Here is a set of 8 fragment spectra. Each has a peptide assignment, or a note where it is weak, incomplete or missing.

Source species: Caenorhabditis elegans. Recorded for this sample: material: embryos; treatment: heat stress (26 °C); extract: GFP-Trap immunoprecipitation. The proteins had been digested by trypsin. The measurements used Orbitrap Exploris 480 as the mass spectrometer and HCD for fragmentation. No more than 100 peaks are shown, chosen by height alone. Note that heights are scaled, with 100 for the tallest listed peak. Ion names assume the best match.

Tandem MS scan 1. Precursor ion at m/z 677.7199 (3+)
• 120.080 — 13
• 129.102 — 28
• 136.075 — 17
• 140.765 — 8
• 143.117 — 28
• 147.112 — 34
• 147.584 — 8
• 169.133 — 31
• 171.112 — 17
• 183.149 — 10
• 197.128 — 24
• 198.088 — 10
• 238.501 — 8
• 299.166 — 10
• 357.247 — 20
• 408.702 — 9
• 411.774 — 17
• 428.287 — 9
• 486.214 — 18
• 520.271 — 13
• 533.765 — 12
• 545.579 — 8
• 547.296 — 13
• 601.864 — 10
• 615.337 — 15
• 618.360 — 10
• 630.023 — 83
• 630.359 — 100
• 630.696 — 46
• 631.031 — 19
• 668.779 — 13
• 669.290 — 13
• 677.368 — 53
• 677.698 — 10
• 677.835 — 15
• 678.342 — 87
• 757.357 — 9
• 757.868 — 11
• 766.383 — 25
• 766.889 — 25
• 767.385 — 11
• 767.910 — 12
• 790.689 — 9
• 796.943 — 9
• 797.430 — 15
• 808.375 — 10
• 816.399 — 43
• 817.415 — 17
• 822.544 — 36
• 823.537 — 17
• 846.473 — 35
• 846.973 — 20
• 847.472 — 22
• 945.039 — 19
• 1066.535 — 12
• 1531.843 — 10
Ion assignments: 147.11 -> y1 +K | 357.25 -> y3 +PL | 428.29 -> y4 +A | 822.54 -> y8 | 411.77 -> y8 2+ | 618.36 -> y11 2+ +FEH | 796.94 -> y14 2+ +NKD | 846.47 -> y15 2+ +V | 630.02 -> y17 3+ +PV | 1531.84 -> b14 | 129.10 -> y1-H2O | 120.08 -> imm. F | 630.36 -> y17 3+ isotope | 630.70 -> y17 3+ 2nd isotope | 631.03 -> y17 3+ 3rd isotope | 846.97 -> y15 2+ isotope | 847.47 -> y15 2+ 2nd isotope
Rank 1: AAPVVNKDFEHPLLAAPLK at M+1, probable, 90%
Explained intensity: 42%
Bonds covered: 9 of 18

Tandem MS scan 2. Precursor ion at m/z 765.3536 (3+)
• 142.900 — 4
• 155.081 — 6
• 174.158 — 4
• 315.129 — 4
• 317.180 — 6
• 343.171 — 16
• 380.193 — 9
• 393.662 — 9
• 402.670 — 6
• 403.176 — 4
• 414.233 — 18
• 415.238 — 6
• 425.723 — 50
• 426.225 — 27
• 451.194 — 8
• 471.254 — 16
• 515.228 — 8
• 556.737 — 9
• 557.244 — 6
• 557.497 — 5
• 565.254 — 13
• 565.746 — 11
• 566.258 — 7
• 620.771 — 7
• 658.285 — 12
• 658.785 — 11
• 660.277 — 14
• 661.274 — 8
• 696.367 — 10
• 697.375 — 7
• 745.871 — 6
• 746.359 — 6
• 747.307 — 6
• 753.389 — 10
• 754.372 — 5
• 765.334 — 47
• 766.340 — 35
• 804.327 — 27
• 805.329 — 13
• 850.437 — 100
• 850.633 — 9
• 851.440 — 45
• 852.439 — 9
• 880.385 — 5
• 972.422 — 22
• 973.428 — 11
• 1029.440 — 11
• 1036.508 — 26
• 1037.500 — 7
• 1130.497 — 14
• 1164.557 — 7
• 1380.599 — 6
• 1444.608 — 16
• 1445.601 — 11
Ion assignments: 317.18 -> y3 +P[Oxidation]GK | 414.23 -> y4 +P | 471.25 -> y5 +G | 696.37 -> y7 +PQ | 753.39 -> y8 +G | 850.44 -> y9 +P | 425.72 -> y9 2+ | 1036.51 -> y11 +GE | 1164.56 -> y12 +Q | 745.87 -> y16 2+ | 343.17 -> b3 +RGE | 660.28 -> b6 +P[Oxidation]GM[Oxidation] | 747.31 -> b7 +S | 804.33 -> b8 +G | 402.67 -> b8 2+ | 451.19 -> b9 2+ +P | 972.42 -> b10 +A | 1029.44 -> b11 +G | 515.23 -> b11 2+ | 1130.50 -> b12 +T | 565.75 -> b12 2+ | 658.29 -> b14 2+ +QG | 1444.61 -> b15 +E | 393.66 -> b8-H2O 2+ | 556.74 -> b12-H2O 2+ | 620.77 -> b13-H2O 2+ | 155.08 -> internal-GP | 315.13 -> internal-QGE | 380.19 -> internal-PGPQ | 415.24 -> y4 isotope | 426.23 -> y9 2+ isotope | 557.24 -> b12-H2O 2+ isotope | 658.79 -> b14 2+ isotope | 697.38 -> y7 isotope | 805.33 -> b8 isotope | 851.44 -> y9 isotope | 852.44 -> y9 2nd isotope | 973.43 -> b10 isotope | 1445.60 -> b15 isotope
Rank 1: RGEP[Oxidation]GM[Oxidation]SGPAGTQGEPGPQGPP[Oxidation]GK, favoured, 70%

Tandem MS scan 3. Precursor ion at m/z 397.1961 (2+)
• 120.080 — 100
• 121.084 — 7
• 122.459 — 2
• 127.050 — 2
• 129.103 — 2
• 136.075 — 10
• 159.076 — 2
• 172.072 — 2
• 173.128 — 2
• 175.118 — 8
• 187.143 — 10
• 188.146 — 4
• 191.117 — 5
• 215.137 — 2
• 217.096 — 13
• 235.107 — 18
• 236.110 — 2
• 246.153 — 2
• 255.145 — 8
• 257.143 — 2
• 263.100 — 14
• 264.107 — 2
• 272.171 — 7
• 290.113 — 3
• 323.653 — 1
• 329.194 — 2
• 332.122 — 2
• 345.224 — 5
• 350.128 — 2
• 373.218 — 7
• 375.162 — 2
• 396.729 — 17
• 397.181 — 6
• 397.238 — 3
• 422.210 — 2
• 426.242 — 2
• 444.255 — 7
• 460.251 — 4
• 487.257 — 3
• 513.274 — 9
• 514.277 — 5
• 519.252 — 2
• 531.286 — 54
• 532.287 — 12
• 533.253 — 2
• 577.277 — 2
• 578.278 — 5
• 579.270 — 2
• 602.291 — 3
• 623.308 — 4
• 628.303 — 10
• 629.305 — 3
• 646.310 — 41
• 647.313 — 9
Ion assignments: 175.12 -> y1 +R | 272.17 -> y2 +P | 373.22 -> y3 +T | 444.26 -> y4 +A | 531.29 -> y5 +S | 646.31 -> y6 +D | 263.10 -> b2 +FD | 255.15 -> y2-NH3 | 426.24 -> y4-H2O | 513.27 -> y5-H2O | 257.14 -> y5-H2O 2+ | 628.30 -> y6-H2O | 332.12 -> b3-H2O | 235.11 -> a2 | 159.08 -> internal-SA | 120.08 -> imm. F | 121.08 -> imm. F isotope | 236.11 -> a2 isotope | 514.28 -> y5-H2O isotope | 532.29 -> y5 isotope | 629.31 -> y6-H2O isotope | 647.31 -> y6 isotope
Rank 1: FDSATPR, secure, 99%
Error: +1.3 ppm
Explained intensity: 72%
Bonds covered: 6 of 6

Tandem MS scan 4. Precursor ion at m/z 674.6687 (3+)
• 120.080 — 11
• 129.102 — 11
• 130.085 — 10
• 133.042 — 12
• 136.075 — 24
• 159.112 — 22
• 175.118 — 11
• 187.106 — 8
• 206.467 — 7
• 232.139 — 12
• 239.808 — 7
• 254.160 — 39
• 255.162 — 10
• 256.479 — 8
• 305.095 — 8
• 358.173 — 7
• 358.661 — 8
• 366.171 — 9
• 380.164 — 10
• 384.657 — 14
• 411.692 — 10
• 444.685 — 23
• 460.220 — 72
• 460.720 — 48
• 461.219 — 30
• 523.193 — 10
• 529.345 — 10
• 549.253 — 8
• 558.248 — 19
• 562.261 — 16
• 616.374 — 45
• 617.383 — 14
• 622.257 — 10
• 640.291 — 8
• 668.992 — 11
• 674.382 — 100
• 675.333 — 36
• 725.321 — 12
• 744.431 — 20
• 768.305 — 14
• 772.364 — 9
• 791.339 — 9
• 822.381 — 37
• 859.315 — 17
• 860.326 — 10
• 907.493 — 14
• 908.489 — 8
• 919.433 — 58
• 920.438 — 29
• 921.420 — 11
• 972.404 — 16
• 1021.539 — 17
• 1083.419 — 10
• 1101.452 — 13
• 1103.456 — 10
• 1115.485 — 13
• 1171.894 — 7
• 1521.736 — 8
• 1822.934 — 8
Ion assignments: 175.12 -> y1 +R | 529.35 -> y5 | 616.37 -> y6 +S | 744.43 -> y7 +Q | 907.49 -> y8 +Y | 1021.54 -> y9 +N | 523.19 -> b4 | 622.26 -> b5 +V | 380.16 -> b6 2+ +H | 444.69 -> b7 2+ +E | 1115.49 -> b9 +IN | 558.25 -> b9 2+ | 668.99 -> prec-NH3 3+ | 136.08 -> imm. Y | 617.38 -> y6 isotope | 908.49 -> y8 isotope
Rank 1: C[Pyro-carbamidomethyl]EHLVHEINYQSALVAR, favoured, 70%

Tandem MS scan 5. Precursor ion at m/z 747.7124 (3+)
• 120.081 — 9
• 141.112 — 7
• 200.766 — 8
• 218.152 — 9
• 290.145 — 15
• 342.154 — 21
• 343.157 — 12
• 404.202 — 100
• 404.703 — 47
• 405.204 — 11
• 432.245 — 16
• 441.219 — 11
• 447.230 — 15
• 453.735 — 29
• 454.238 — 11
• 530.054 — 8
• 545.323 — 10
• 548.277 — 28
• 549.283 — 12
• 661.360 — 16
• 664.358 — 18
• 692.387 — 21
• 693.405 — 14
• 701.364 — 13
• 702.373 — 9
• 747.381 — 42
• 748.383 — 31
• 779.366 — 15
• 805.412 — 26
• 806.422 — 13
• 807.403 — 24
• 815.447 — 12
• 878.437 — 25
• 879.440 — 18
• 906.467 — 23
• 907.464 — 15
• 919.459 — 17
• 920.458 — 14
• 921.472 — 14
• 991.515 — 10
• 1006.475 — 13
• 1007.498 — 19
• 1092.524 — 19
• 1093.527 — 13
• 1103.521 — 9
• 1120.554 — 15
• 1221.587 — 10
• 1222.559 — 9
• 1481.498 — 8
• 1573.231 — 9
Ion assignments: 447.23 -> y4 | 548.28 -> y5 +T | 661.36 -> y6 +L | 805.41 -> y8 +GS | 919.46 -> y9 +N | 1006.48 -> y10 +S | 342.15 -> b3 +FGH | 441.22 -> b4 +V | 701.36 -> b6 +FL | 120.08 -> imm. F | 549.28 -> y5 isotope | 702.37 -> b6 isotope | 806.42 -> y8 isotope | 920.46 -> y9 isotope
Rank 1: FGHVFLLDTTTSNGSLTGQSR at M+3, probable, 90%
Explained intensity: 24%
Bonds covered: 9 of 20

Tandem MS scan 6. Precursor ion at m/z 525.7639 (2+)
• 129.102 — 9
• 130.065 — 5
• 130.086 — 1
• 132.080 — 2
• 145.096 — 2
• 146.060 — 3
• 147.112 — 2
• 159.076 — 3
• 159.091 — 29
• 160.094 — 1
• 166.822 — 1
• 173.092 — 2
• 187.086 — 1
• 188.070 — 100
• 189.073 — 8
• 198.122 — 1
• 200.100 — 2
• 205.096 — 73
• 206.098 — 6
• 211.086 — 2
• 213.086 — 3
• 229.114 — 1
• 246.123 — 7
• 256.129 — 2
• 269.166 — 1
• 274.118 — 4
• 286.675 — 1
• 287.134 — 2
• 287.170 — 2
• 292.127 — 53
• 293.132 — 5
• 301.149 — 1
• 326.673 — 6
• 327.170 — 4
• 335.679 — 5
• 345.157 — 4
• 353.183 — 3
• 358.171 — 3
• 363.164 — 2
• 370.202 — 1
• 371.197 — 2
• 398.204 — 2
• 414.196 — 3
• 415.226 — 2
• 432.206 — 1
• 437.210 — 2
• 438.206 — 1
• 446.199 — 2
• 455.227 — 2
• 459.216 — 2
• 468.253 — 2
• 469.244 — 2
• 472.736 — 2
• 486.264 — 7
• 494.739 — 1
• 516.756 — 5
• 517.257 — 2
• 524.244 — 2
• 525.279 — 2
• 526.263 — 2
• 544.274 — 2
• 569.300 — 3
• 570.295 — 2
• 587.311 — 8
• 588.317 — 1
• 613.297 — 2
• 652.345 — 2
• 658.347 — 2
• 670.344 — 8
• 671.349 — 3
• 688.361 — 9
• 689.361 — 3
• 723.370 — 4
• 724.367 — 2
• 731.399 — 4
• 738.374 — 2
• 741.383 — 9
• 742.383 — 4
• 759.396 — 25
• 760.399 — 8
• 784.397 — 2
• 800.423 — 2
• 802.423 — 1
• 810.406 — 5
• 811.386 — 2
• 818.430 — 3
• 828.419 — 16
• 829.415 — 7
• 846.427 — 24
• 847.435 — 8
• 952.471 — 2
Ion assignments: 205.10 -> y1 +W | 292.13 -> y2 +S | 363.16 -> y3 +A | 287.17 -> b3 +KSA | 415.23 -> b4 +Q | 486.26 -> b5 +A | 587.31 -> b6 +T | 688.36 -> b7 +T | 759.40 -> b8 +A | 846.43 -> b9 +S | 187.09 -> y1-H2O | 274.12 -> y2-H2O | 345.16 -> y3-H2O | 446.20 -> y4-H2O | 198.12 -> b2-H2O | 398.20 -> b4-NH3 | 468.25 -> b5-H2O | 569.30 -> b6-H2O | 670.34 -> b7-H2O | 335.68 -> b7-H2O 2+ | 741.38 -> b8-H2O | 371.20 -> b8-H2O 2+ | 828.42 -> b9-H2O | 731.40 -> a8 | 818.43 -> a9 | 516.76 -> prec-H2O 2+ | 145.10 -> internal-AT-CO | 159.08 -> internal-SA | 173.09 -> internal-AT | 200.10 -> internal-AQ | 287.13 -> internal-SAQ | 301.15 -> internal-QAT | 358.17 -> internal-SAQA | 159.09 -> imm. W | 160.09 -> imm. W isotope | 206.10 -> y1 isotope | 293.13 -> y2 isotope | 517.26 -> prec-H2O 2+ isotope | 588.32 -> b6 isotope | 671.35 -> b7-H2O isotope | 689.36 -> b7 isotope | 742.38 -> b8-H2O isotope | 760.40 -> b8 isotope | 829.42 -> b9-H2O isotope | 847.44 -> b9 isotope
Rank 1: KSAQATTASW, secure, 99%
Error: -0.9 ppm
Explained intensity: 63%
Bonds covered: 7 of 9

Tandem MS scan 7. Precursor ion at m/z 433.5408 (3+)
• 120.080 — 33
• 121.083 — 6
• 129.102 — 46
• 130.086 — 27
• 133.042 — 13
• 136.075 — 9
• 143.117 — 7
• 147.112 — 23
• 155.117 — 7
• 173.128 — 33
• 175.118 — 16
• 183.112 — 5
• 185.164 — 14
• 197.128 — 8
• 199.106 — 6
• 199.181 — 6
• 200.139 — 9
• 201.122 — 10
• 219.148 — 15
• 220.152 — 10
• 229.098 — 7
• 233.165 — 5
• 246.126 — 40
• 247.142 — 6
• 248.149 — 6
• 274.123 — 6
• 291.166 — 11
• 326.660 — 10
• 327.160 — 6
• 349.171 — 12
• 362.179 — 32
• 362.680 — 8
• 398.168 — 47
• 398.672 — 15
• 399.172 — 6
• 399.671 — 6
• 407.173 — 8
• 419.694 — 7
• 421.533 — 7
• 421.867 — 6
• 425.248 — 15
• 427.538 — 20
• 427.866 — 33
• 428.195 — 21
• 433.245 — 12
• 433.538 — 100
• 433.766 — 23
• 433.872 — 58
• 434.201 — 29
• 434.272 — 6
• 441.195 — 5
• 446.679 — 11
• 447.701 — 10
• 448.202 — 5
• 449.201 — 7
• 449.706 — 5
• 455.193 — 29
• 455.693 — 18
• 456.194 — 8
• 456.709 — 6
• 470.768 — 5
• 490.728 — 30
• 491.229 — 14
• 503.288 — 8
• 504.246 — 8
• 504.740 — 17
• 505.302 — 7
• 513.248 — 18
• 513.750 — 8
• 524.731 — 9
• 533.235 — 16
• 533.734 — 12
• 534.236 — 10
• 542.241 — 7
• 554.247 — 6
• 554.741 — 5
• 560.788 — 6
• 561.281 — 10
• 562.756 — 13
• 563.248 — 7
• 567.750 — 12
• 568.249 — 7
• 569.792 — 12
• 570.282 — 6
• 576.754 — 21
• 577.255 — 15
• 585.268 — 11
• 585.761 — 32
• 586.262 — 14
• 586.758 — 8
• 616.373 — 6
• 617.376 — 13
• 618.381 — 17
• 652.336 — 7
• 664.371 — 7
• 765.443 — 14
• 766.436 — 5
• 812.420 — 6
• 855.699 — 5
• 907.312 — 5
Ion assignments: 147.11 -> y1 +K | 291.17 -> y3 +GS | 407.17 -> y8 2+ | 456.71 -> y9 2+ +V | 513.25 -> y10 2+ +L | 569.79 -> y11 2+ +L | 274.12 -> b2 +C[Carbamidomethyl]L | 129.10 -> y1-H2O | 130.09 -> y1-NH3 | 398.17 -> y8-H2O 2+ | 447.70 -> y9-H2O 2+ | 504.25 -> y10-H2O 2+ | 504.74 -> y10-NH3 2+ | 560.79 -> y11-H2O 2+ | 561.28 -> y11-NH3 2+ | 133.04 -> a1 | 246.13 -> a2 | 427.54 -> prec-H2O 3+ | 427.87 -> prec-NH3 3+ | 433.54 -> prec 3+ | 398.67 -> y8-H2O 2+ isotope | 399.17 -> y8-H2O 2+ 2nd isotope | 399.67 -> y8-H2O 2+ 3rd isotope | 433.87 -> prec 3+ isotope | 448.20 -> y9-H2O 2+ isotope | 513.75 -> y10 2+ isotope
Rank 1: C[Carbamidomethyl]LLVGVDNVGSK, carrying a calcium ion in place of two protons (+37.947 Da) at an undetermined site, probable, 90%

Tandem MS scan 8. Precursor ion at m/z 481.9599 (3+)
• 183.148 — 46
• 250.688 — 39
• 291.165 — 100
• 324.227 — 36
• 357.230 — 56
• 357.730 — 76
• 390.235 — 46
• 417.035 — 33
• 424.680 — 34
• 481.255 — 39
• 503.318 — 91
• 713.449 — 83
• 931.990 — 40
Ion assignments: 291.17 -> y3 +SGK | 390.24 -> y4 +V | 503.32 -> y5 +I | 713.45 -> y7 +PL | 357.23 -> y7 2+ | 324.23 -> internal-LPL | 357.73 -> y7 2+ isotope
Rank 1: FPTTLGLPLIVSGK at M+1, probable, 90%
Explained intensity: 68%
Bonds covered: 4 of 13